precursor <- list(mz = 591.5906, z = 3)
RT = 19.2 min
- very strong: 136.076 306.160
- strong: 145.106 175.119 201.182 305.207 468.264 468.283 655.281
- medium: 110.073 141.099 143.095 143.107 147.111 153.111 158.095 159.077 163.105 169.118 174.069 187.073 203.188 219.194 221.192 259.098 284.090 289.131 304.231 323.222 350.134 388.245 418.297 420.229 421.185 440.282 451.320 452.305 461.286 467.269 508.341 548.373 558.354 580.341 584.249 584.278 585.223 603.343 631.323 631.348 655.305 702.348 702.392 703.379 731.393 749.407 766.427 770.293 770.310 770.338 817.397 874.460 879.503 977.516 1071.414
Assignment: (itraq8)-YYADGEDAYDMR
Reliability: very strong
Modifications: an iTRAQ 8-plex tag on the N-terminus | Error: -9.4 ppm | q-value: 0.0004 | Neutral mass: 1771.750 Da | Residues the ladder does not order: G5-E6
Explained peaks: imm(Y) at 136.076, y1-NH3 at 158.095, int AD-CO at 159.077, y1 at 175.119, int AD at 187.073, y2-NH3 at 289.131, y2 at 306.160, int YAD at 350.134, y3 at 421.185, a1 at 440.282, b1 at 468.283, y4 at 584.249, a2 at 603.343, b2 at 631.348, y5 at 655.281, y6 at 770.310, b4 at 817.397, y9 at 1071.414

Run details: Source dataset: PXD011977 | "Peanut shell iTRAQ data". Sample from Arachis hypogaea. Protease used: trypsin. Mass spectrometer used: TripleTOF 5600.